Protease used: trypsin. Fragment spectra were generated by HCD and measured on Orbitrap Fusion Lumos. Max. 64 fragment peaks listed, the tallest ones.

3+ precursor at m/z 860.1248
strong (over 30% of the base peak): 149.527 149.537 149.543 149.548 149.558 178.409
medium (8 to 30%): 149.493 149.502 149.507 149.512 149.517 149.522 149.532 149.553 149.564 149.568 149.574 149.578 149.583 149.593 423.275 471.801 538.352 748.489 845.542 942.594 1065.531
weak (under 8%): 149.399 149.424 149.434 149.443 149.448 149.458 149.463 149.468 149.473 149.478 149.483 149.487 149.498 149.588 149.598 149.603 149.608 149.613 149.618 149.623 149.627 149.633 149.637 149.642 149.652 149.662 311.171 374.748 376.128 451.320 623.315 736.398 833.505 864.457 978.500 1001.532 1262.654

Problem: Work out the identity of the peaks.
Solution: 451.320 y1, 538.352 y2, 748.489 y4, 374.748 y4^2, 845.542 y5, 423.275 y5^2, 942.594 y6, 471.801 y6^2, 623.315 b3, 736.398 b4, 864.457 b5, 978.500 b6, 1065.531 b7, 1001.532 b7-CH4SO

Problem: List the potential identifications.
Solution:
1) (tmtpro)-M(ox)GNLQNSPVNM(ox)NPPPLSK(tmtpro), probability 0.99

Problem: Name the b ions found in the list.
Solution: b3, b4, b5, b6 and b7.

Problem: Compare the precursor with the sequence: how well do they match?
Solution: Computed m/z 860.1253, giving -0.6 ppm error.

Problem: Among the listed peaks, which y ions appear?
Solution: y1, y2, y4, y5 and y6.

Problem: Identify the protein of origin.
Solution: Nuclear receptor coactivator 2 (NCOA2, Q15596), residues 559 to 576.